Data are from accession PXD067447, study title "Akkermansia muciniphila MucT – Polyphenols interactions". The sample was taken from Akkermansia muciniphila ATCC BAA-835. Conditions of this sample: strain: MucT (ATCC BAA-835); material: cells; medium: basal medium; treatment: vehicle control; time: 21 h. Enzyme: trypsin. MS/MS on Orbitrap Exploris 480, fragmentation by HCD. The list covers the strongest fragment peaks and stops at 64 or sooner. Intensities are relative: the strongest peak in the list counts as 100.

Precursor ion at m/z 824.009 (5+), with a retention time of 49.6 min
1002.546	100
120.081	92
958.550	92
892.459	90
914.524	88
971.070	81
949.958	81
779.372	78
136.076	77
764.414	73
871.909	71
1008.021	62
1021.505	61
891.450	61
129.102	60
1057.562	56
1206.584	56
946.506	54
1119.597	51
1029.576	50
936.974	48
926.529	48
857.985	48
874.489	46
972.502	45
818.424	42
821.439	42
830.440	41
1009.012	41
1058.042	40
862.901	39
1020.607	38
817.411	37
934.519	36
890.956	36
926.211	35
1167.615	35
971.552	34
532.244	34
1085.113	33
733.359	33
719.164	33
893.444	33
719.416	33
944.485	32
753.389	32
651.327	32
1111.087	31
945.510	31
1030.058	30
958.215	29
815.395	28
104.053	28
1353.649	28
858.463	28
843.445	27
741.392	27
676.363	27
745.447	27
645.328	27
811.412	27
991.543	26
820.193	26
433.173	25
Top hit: QGELLEEYREAFYNPYVAAGMGQITEVINPEETRAK
Est. probability: 0.60
Also possible: none
Peak annotations: 120.081 imm(F), 136.076 imm(Y), 871.909 b_14++, 1008.021 y_19++, 129.102 y_1-H2O, 1057.562 y_9, 936.974 y_17++, 972.502 y_18++, 830.440 y_7, 862.901 b_14-H2O++, 733.359 b_12++, 944.485 y_8, 104.053 imm(M)
Looks chimeric with: ATMEVILATKIEGLGAEADLVTVK (3+, m/z 824.79): 532.244 b_5, 645.328 b_6, 745.447 y_7, 874.489 y_8, 1002.546 y_10